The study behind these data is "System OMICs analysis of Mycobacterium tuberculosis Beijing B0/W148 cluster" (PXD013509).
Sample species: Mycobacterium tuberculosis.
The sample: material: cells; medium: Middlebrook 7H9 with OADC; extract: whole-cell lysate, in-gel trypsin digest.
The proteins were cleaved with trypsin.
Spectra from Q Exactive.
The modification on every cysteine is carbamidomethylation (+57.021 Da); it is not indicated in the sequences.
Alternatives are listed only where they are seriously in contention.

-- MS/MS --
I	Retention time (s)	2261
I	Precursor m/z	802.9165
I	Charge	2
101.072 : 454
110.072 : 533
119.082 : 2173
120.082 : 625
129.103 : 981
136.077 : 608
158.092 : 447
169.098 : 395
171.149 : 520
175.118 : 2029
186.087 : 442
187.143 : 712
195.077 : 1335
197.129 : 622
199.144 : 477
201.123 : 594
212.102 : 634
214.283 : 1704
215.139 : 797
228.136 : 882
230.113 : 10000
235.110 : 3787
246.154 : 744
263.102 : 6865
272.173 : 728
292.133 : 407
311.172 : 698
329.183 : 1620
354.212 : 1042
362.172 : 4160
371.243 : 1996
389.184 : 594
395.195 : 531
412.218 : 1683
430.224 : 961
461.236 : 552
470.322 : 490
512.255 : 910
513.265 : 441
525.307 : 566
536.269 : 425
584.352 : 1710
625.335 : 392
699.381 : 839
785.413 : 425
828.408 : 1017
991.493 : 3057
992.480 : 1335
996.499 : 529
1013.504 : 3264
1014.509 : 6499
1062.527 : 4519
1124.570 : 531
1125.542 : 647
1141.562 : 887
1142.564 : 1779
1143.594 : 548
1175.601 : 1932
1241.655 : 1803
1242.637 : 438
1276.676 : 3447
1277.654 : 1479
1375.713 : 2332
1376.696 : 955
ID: TQVTIAYEDNVPVR (prob. 99%)
Modifications: none; Elemental formula: C70H113N19O24; Monoisotopic mass: 1603.8206 Da; Explained intensity: 51%; Cleavages seen: 10 of 13; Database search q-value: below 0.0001; Observed mass: 1603.818 Da
Peak assignments:
175.118 → y1
371.243 → y3
584.352 → y5
699.381 → y6
828.408 → y7
991.493 → y8
1062.527 → y9
1175.601 → y10
1276.676 → y11
1375.713 → y12
230.113 → b2
329.183 → b3
430.224 → b4
158.092 → y1-NH3
354.212 → y3-NH3
212.102 → b2-H2O
311.172 → b3-H2O
412.218 → b4-H2O
525.307 → b5-H2O
187.143 → internal-TI-CO
197.129 → internal-VP
201.123 → internal-VT
215.139 → internal-TI
228.136 → internal-QV
235.110 → internal-AY
101.072 → Imm-Q
136.077 → Imm-Y